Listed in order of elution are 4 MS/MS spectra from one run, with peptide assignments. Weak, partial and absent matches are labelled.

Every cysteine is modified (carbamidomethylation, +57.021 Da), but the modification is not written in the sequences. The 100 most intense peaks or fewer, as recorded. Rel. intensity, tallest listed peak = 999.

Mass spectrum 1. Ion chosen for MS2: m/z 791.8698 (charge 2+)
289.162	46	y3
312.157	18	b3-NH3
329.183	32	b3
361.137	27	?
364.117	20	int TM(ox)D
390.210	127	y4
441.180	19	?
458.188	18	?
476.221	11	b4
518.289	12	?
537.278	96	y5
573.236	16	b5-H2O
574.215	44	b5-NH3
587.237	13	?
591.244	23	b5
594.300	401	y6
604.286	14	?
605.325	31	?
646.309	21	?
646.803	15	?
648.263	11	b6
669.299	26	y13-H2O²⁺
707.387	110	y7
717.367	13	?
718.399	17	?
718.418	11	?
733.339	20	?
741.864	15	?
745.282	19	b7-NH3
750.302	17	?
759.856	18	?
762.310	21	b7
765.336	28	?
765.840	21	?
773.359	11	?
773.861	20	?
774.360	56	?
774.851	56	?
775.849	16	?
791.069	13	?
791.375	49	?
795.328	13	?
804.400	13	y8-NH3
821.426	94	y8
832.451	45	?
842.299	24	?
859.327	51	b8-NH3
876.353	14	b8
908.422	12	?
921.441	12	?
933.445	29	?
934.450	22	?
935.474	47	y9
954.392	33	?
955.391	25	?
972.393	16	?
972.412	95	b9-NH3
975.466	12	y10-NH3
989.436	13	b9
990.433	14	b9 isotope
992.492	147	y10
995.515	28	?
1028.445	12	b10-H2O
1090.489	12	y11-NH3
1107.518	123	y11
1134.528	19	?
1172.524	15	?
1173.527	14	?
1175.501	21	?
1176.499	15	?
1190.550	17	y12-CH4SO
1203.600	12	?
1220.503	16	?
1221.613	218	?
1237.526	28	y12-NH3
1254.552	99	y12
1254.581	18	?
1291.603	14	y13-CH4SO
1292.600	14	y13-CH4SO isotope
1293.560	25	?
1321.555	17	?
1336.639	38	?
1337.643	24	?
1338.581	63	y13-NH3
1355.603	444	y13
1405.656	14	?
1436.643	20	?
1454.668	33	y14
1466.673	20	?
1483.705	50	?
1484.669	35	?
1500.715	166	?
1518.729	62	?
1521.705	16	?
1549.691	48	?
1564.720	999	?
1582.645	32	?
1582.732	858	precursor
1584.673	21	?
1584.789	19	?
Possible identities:
1. QVTM(ox)DGNNLGFTGGR, 99%
Formula: C64H103N21O24S | Theoretical neutral mass: 1581.7206 Da | Intensity explained: 54% | Bonds covered: 12 of 14 | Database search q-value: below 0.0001 | Order taken from the database: G13-R15

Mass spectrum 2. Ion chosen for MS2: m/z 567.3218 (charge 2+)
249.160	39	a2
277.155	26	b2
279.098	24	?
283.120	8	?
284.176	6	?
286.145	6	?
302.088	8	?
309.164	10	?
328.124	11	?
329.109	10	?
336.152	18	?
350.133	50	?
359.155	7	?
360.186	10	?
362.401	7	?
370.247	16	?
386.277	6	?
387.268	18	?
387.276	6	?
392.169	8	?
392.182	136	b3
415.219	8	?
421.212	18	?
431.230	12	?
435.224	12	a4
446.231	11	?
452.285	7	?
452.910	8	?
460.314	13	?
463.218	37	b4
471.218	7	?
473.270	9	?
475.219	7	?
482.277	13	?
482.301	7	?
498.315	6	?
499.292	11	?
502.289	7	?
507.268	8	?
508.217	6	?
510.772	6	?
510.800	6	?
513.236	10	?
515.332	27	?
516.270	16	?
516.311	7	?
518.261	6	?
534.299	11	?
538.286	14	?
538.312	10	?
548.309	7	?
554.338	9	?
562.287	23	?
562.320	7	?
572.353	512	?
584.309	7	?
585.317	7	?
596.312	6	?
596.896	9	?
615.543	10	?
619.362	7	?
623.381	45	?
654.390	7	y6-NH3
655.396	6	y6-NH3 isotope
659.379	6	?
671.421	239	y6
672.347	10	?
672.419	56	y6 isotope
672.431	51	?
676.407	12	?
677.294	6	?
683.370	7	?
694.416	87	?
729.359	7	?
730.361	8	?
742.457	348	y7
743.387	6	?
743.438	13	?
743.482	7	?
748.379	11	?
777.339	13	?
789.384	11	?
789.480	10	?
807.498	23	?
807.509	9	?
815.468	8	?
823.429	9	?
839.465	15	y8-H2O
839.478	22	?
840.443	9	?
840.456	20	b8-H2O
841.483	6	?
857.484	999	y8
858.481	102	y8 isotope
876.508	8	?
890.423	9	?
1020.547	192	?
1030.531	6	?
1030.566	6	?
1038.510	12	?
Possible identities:
1. YLDAGIPKEK, 55%

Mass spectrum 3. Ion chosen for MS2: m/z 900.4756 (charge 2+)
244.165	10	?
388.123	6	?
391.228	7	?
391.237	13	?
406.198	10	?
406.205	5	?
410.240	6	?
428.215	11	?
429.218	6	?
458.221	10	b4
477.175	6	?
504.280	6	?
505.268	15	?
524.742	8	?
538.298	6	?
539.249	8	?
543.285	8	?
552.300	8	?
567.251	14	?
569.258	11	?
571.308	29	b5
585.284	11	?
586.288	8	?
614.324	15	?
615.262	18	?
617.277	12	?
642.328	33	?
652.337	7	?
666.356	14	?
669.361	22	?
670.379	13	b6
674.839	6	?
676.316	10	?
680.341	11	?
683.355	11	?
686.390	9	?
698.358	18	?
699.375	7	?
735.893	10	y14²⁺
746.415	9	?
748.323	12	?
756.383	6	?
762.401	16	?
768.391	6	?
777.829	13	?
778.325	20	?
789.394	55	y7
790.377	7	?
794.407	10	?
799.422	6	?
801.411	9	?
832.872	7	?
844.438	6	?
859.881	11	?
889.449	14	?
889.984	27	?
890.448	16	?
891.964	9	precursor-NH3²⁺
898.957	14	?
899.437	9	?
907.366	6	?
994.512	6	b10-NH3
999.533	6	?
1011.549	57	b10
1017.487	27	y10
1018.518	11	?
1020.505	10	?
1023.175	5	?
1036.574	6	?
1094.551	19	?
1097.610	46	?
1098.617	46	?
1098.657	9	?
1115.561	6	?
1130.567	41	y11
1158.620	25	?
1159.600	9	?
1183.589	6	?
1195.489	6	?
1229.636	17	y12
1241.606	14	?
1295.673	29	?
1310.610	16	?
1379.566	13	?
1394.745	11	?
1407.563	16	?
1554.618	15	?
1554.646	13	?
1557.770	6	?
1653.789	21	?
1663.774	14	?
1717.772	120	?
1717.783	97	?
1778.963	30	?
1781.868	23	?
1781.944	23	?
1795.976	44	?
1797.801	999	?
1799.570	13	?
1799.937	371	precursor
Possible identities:
1. ELSQLVLGGNGIDEVEK, 90%
Formula: C77H130N20O29 | Theoretical neutral mass: 1798.9313 Da | Intensity explained: 22% | Bonds covered: 6 of 16 | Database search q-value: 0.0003 | Order taken from the database: E1-S3, G8-N10, G11-K17
Likely co-fragmented peptide: IYQVHFPIDISNQPK, 2+, precursor 899.98. Ions: 244.165 = y2, 504.280 = b4, 801.411 = y7, 1158.620 = y10, 1295.673 = y11, 1394.745 = y12

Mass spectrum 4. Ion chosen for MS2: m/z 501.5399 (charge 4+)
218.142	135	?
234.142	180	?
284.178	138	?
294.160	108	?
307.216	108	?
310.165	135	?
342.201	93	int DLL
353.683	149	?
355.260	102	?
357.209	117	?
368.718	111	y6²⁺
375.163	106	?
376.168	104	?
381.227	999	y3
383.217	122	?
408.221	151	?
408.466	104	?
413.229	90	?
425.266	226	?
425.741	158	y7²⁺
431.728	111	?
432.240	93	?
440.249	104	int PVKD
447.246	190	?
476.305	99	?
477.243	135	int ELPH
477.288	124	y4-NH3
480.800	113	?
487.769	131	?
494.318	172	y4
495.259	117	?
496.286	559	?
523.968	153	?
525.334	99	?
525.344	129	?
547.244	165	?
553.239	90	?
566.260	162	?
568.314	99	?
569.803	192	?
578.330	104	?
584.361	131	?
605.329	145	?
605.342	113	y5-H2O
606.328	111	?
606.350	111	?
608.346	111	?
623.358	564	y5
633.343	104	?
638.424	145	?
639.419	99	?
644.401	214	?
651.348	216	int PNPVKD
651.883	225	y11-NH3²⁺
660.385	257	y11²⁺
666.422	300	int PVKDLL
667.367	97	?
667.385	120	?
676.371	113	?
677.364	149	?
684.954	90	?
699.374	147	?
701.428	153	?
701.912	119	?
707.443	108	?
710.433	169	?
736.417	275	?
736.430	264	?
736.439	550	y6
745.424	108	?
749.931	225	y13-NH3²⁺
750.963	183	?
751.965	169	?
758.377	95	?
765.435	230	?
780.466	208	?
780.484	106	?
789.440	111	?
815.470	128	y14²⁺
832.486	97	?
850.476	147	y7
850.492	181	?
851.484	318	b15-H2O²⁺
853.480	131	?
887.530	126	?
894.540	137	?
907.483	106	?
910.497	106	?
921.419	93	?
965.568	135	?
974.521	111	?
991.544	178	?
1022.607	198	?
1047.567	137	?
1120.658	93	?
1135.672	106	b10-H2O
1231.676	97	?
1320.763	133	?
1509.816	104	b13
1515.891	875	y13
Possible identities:
1. IYPNPVKDLLNIELPHK, 99%
Formula: C94H151N23O25 | Theoretical neutral mass: 2002.1251 Da | Intensity explained: 36% | Bonds covered: 8 of 16 | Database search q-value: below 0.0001 | Order taken from the database: I1-P3, P5-V6, K7-L10, P15-K17

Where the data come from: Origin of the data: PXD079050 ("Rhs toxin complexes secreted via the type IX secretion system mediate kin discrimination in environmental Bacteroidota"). The material is from Chryseobacterium nematophagum. The sample: material: culture supernatant (secreted proteins); genotype: wild type; time: overnight culture; extract: TCA precipitation. Enzyme used for proteolysis: trypsin. Instrument used: timsTOF HT.